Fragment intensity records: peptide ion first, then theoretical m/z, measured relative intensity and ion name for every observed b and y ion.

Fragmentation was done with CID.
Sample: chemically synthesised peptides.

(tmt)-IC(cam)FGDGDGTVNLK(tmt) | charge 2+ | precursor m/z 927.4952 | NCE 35
343.254 (8.0) b1
376.276 (12.0) y1
489.360 (7.0) y2
503.285 (8.0) b2
603.403 (13.0) y3
650.353 (7.0) b3
702.471 (6.0) y4
707.375 (7.0) b4
756.372 (1.0) y12 2+
803.519 (2.0) y5
822.402 (100.0) b5
860.540 (88.0) y6
879.423 (4.0) b6
975.567 (4.0) y7
994.450 (67.0) b7
1032.589 (89.0) y8
1051.472 (2.0) b8
1147.616 (4.0) y9
1152.519 (3.0) b9
1204.637 (7.0) y10
1251.588 (6.0) b10
1351.706 (4.0) y11
1365.631 (5.0) b11
1478.715 (8.0) b12
1511.736 (12.0) y12

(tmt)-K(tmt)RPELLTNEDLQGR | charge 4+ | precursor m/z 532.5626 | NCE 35
175.119 (2.0) y1
232.140 (9.0) y2
237.145 (2.0) y4 2+
323.880 (6.0) b4 3+
359.180 (1.0) y6 2+
360.199 (25.0) y3
361.574 (3.0) b5 3+
372.268 (1.0) b2 2+
399.269 (9.0) b6 3+
416.201 (2.0) y7 2+
432.952 (20.0) b7 3+
466.725 (2.0) y8 2+
470.966 (43.0) b8 3+
473.283 (36.0) y4
485.316 (4.0) b4 2+
513.980 (77.0) b9 3+
523.267 (1.0) y9 2+
541.858 (5.0) b5 2+
552.322 (100.0) b10 3+
588.310 (35.0) y5
590.017 (15.0) b11 3+
598.400 (20.0) b6 2+
632.703 (7.0) b12 3+
648.924 (23.0) b7 2+
651.711 (4.0) b13 3+
705.945 (27.0) b8 2+
717.353 (12.0) y6
770.908 (11.0) y13 2+
827.980 (32.0) b10 2+
831.396 (6.0) y7
884.522 (4.0) b11 2+
932.443 (1.0) y8

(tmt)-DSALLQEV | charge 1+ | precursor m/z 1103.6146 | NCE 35
345.197 (6.0) b1
432.229 (10.0) b2
503.266 (27.0) b3
616.350 (62.0) b4
672.393 (2.0) y6
729.434 (65.0) b5
759.425 (1.0) y7
857.493 (74.0) b6
986.536 (100.0) b7